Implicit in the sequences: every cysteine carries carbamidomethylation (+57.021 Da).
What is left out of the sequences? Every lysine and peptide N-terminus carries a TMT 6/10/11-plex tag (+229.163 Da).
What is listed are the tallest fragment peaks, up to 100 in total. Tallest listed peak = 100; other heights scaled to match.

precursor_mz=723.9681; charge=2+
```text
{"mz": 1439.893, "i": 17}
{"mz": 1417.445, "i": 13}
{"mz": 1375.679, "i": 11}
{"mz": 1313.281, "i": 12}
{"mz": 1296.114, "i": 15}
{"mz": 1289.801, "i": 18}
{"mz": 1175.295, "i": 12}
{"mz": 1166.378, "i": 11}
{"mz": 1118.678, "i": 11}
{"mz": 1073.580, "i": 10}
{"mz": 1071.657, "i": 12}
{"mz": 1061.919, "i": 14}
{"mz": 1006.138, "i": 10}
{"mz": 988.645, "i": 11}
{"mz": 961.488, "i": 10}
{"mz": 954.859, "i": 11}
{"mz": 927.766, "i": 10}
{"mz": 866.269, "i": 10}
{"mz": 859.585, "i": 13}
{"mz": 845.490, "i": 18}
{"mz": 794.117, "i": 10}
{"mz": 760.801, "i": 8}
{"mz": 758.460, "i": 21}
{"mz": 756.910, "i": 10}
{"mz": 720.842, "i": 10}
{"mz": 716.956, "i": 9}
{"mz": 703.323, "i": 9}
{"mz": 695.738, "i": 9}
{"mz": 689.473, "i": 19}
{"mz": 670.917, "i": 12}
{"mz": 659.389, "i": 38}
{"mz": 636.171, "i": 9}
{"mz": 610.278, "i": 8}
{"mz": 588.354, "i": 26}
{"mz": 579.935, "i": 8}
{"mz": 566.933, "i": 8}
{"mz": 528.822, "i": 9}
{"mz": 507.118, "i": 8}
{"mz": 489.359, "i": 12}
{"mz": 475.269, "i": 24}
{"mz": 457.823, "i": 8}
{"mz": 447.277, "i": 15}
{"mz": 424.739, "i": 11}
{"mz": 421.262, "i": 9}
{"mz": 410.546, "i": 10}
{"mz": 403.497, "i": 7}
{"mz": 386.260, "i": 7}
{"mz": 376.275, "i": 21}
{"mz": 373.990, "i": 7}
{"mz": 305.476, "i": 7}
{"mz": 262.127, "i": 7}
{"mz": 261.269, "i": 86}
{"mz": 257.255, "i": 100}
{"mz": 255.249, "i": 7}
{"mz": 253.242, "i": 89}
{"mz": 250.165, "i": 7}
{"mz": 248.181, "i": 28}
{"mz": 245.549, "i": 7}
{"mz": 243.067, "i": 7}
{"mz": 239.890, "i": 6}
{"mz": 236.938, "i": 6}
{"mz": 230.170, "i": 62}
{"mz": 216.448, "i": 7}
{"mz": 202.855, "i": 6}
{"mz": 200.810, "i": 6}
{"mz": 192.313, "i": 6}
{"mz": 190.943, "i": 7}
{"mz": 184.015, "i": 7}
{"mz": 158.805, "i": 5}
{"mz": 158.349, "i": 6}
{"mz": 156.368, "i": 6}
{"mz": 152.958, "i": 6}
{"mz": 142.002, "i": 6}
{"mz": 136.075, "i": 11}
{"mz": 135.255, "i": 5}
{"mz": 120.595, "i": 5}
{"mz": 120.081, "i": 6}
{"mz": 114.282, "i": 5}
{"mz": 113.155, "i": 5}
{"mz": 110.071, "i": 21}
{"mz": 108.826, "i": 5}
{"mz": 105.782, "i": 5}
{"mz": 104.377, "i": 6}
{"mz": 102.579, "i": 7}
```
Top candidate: SSAIAVSLIK (prob. 99%)
Modified residues: only the fixed ones | Error: -0.5 ppm | Intensity explained: 25% | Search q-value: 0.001 | Source protein: Glycerol-3-phosphate dehydrogenase [NAD(+)] (MGAL_10B089656, A0A8B6H6J5) | Location: 112-121 | Observed mass: 1445.922 Da | Order taken from the database: S1-A3
Peak assignments:
230.170,whole tag
376.275,y1
386.260,y5-NH3++
447.277,a3
475.269,b3
489.359,y2
588.354,b4
659.389,b5
689.473,y4
758.460,b6
845.490,b7
859.585,y6
1071.657,b9

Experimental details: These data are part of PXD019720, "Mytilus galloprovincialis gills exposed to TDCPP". Sample: Mytilus galloprovincialis. Experimental condition: run type: fraction series; material: gills; mixed conditions: control, solvent control (acetone) and TDCPP 10 µg/L at 7 and 28 days; extract: high pH reversed-phase peptide fraction; fraction: fraction 8. Enzyme: trypsin. The measurements were made on LTQ Orbitrap Elite.